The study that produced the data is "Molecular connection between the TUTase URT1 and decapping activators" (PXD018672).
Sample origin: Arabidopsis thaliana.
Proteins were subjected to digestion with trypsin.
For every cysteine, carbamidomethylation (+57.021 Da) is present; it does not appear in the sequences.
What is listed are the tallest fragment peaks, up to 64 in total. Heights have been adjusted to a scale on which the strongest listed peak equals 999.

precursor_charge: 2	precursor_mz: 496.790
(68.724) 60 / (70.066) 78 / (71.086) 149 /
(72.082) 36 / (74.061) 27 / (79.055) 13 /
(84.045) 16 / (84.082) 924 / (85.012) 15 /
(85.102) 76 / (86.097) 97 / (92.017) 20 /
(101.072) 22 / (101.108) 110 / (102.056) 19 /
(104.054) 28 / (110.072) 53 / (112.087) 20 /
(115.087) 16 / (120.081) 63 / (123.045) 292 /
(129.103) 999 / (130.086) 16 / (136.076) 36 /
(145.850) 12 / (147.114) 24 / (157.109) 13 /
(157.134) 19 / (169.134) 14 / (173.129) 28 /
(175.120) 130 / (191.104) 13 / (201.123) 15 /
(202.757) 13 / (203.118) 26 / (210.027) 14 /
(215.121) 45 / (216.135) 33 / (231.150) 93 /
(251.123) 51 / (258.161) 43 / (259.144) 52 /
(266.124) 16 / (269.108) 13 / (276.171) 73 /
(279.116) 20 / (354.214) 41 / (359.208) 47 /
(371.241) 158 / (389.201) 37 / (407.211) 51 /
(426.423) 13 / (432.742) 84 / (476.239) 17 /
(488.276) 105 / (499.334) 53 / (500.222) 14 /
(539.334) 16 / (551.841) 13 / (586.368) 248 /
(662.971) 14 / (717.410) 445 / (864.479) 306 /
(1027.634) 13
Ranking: {"KFMSKPVR": 0.99}
Molecular formula: C45H77N13O10S | Explained intensity: 56% | Order not fixed by the main ion series: P6-V7
Labelled peaks: imm K-NH3 = 84.08 | y(6) = 717.41 | y(7) = 864.48 | y(5) = 586.37 | y(3) = 371.24 | y(1) = 175.12 | a(1) = 101.11 | precursor-NH3++ = 488.28 | y(7)++ = 432.74 | imm P = 70.07 | b(2) = 276.17 | imm F = 120.08 | y(4) = 499.33 | b(2)-NH3 = 259.14 | b(3) = 407.21 | y(6)++ = 359.21 | b(2)-H2O = 258.16 | y(3)-NH3 = 354.21 | b(3)-H2O = 389.20 | imm V = 72.08 | imm M = 104.05 | imm R-NH3 = 112.09 | y(1)-H2O = 157.11